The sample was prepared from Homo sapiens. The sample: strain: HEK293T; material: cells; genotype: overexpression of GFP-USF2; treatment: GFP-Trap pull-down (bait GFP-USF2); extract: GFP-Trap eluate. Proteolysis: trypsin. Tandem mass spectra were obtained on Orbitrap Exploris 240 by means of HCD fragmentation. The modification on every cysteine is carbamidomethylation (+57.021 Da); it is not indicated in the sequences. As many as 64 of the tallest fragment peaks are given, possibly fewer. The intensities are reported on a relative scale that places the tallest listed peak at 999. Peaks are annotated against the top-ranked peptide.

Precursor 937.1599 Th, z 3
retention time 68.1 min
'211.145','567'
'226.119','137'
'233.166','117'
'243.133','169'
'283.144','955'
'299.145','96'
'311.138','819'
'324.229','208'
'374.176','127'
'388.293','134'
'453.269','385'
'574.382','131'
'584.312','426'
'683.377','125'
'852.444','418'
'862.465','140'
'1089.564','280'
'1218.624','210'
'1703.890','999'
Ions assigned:
388.293 y3
862.465 y7
1089.564 y9
1218.624 y10
1703.890 y14
852.444 y14++
311.138 b2
283.144 a2
211.145 internal LP
226.119 internal PQ
243.133 internal IE
324.229 internal LPI
374.176 internal IEM
453.269 internal PIIE
584.312 internal PIIEM
683.377 internal PIIEMV
Likeliest peptide: YFLPIIEMVPQFLENLTDEELKK, 90%
Modified residues: none | Monoisotopic mass: 2808.4660 Da | Mass error: -2.9 ppm | Explained intensity: 95% | Backbone bonds with an ion: 6 of 22 | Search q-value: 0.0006 | Residues whose order the peaks leave open: Y1-F2, L3-V9, P10-L13, N15-L16, T17-E20, L21-K23